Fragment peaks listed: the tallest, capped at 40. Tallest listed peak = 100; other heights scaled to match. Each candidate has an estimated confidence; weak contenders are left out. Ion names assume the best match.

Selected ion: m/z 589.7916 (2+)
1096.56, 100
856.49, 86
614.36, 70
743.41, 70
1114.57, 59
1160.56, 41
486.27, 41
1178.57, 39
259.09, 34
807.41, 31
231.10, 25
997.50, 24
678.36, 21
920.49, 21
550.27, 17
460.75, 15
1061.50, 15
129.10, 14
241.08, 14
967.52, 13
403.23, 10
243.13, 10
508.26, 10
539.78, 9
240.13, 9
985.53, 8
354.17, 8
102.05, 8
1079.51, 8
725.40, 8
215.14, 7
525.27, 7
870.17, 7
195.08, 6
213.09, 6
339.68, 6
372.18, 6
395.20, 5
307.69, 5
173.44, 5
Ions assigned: 102.05 = a1, 231.10 = a2, 241.08 = b2-H2O, 259.09 = b2, 307.69 = y5-CH4SO++, 339.68 = y5++, 354.17 = b3-H2O, 372.18 = b3, 395.20 = y6-H2O++, 403.23 = y3, 460.75 = y7++, 486.27 = y4-CH4SO, 525.27 = y8++, 550.27 = y4, 614.36 = y5-CH4SO, 678.36 = y5, 743.41 = y6-CH4SO, 807.41 = y6, 856.49 = y7-CH4SO, 920.49 = y7, 985.53 = y8-CH4SO, 997.50 = b8-CH4SO, 1061.50 = b8, 1178.57 = precursor
First choice: EELEKM(+15.99)REV [0.99]
Modified residues: oxidation on M6 | Calculated monoisotopic mass: 1177.5649 Da | Share of listed intensity explained: 65% | Cleavages seen: 7 of 8 | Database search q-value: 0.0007

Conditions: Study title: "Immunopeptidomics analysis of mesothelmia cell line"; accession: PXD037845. Source organism: Homo sapiens. Digestion enzyme: none used. The mass spectrometer was Orbitrap Fusion.